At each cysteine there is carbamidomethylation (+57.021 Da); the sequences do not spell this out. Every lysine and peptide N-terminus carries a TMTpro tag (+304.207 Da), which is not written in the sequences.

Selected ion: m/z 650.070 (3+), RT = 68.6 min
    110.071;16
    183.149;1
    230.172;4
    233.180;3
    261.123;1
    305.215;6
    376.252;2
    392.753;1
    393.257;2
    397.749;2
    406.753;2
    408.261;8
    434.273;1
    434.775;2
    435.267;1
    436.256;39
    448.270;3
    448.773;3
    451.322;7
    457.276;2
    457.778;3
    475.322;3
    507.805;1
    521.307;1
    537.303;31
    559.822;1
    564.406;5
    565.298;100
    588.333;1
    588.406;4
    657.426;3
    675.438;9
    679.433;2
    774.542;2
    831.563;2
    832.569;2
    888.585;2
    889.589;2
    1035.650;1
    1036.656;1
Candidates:
* AVLSHTFGGPLLK (0.99)
Chemical formula: C79[13C]14H152N18[15N]4O22; Matched intensity: 26%; Backbone bonds with an ion: 11 of 12; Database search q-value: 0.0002; From protein: Zinc finger protein 385A (ZNF385A, Q96PM9); Position in protein: 56-68; Measured neutral mass: 1947.188 Da
Fragment annotation: Imm-H 110.07, intact tag 305.22, b1 376.25, b5-H2O^2+ 397.75, b5^2+ 406.75, b6-H2O^2+ 448.27, y1 451.32, b6^2+ 457.28, b2 475.32, y2 564.41, b3 588.41, b4-H2O 657.43, b4 675.44, y4 774.54, y5 831.56, y5 isotope 832.57, y6 888.59, y6 isotope 889.59, y7 1035.65

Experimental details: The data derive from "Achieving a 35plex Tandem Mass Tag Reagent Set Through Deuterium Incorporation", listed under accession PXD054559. Organism(s): Homo sapiens. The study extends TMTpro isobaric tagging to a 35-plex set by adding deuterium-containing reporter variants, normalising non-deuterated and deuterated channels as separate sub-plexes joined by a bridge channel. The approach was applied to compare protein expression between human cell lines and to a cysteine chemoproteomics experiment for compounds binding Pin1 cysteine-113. Conditions of this sample: material: cells. Digestion: trypsin. How were the ions fragmented? By HCD.